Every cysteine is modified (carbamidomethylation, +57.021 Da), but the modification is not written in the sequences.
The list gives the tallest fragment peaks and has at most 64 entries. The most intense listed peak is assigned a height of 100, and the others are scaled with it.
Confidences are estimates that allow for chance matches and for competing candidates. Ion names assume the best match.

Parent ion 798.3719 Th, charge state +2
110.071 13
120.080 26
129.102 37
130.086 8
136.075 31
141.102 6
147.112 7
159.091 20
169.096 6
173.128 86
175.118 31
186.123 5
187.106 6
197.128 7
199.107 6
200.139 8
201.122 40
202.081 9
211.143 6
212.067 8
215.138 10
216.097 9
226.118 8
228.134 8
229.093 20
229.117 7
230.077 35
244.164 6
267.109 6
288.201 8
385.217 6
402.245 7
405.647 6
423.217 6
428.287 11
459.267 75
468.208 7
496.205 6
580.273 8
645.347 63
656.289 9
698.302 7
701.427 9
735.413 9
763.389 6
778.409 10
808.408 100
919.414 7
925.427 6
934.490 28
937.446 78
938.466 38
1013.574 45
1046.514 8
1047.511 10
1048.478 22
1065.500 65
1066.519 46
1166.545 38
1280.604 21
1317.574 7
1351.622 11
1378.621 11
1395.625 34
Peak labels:
| m/z | ion |
|---|---|
| 136.075 | immonium Y |
| 159.091 | immonium W |
| 173.128 | a2 |
| 175.118 | y1 |
| 200.139 | int NI-CO |
| 201.122 | b2 |
| 202.081 | int DN-CO |
| 216.097 | int NT |
| 228.134 | int NI |
| 229.117 | int LD |
| 230.077 | int DN |
| 288.201 | y2 |
| 385.217 | y3-NH3 |
| 402.245 | y3 |
| 459.267 | y4 |
| 645.347 | y5 |
| 808.408 | y6 |
| 937.446 | y7 |
| 1047.511 | y8-H2O |
| 1048.478 | y8-NH3 |
| 1065.500 | y8 |
| 1166.545 | y9 |
| 1280.604 | y10 |
| 1378.621 | y11-NH3 |
| 1395.625 | y11 |
Likeliest peptide: SLDNTQEYWGNIR
Estimated confidence: high
Chemical formula: C69H102N20O24; Cleavages seen: 11 of 12; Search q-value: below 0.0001; From protein: SRCR domain-containing protein (MEDL_37353, A0A8S3SWP0); Position in protein: 400-412; Taxon: Mytilus edulis; Precursor neutral mass: 1594.729 Da

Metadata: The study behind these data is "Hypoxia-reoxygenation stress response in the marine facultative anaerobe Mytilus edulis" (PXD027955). Sample source (organism): Mytilus edulis. Experimental condition: material: digestive gland mitochondria; extract: phosphoprotein enrichment; treatment: hypoxia-reoxygenation (10 min anoxia, 15 min reoxygenation). Proteolysis was carried out with trypsin. Data acquired on Q Exactive.